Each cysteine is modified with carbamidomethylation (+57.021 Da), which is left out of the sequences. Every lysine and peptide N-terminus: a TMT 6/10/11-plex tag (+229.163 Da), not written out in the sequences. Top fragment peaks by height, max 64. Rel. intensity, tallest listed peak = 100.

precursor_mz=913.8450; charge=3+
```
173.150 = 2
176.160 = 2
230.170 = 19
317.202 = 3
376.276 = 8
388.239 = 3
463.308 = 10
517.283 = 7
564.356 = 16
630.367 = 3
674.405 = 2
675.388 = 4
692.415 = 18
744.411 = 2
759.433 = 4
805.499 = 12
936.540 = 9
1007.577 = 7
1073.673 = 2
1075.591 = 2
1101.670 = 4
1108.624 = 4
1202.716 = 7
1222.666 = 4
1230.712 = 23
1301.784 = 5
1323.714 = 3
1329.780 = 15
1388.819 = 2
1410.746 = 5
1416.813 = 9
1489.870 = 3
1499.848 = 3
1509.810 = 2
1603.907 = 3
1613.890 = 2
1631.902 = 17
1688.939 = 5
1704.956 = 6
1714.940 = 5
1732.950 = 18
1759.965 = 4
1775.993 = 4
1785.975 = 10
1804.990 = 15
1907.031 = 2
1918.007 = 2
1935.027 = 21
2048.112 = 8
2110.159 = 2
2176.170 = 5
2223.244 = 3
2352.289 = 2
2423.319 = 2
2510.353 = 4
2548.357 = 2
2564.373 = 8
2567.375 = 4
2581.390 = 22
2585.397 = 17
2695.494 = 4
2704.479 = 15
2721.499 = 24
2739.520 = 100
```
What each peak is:
- 2739.520: p
- 1230.712: b7
- 1935.027: b14
- 230.170: whole tag
- 692.415: y4
- 1732.950: b12
- 1631.902: b11
- 564.356: y3
- 1329.780: b8
- 805.499: y5
- 463.308: y2
- 1785.975: b13-H2O
- 936.540: y6
- 1416.813: b9
- 2048.112: b15
- 376.276: y1
- 517.283: b3
- 1202.716: a7
- 1007.577: y7
- 1704.956: a12
- 1410.746: y11
- 1714.940: b12-H2O
- 1301.784: a8
- 2176.170: b16
- 1101.670: b6
- 1108.624: y8
- 675.388: y4-NH3
- 759.433: b10²⁺
- 1222.666: y9
- 317.202: b1
- 2223.244: y16
- 1603.907: a11
- 630.367: b4
- 388.239: b2
- 1499.848: b10-H2O
- 1323.714: y10
- 674.405: y4-H2O
- 2110.159: y15
- 1509.810: y12
- 1918.007: b14-NH3
- 2352.289: y17
- 1907.031: a14
- 1388.819: a9
- 2423.319: y18
- 744.411: b5
- 1613.890: b11-H2O
- 1073.673: a6
What it could be:
#1 SAELNKEVSTNTAMIQTSK (confidence 99%)
Modifications: only the fixed ones
Molecular formula: C108[13C]12H206N27[15N]3O39S
Precursor error: +1.4 ppm
Share of listed intensity explained: 75%
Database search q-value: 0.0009
Protein match: Keratin, type I cytoskeletal 13 (KRT13, P13646)
Position in protein: 300-318
Neutral mass: 2738.513 Da
Residues the ladder does not order: none

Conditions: The sample originates from Homo sapiens. Recorded for this sample: material: esophageal biopsy; multiplexed: Barrett's esophagus, paired adjacent normal and non-Barrett's control biopsies. Enzymatic digestion was performed using trypsin. Spectrometer: Q Exactive HF-X. Fragment peaks have been charge-reduced to 1+ wherever their charge could be determined.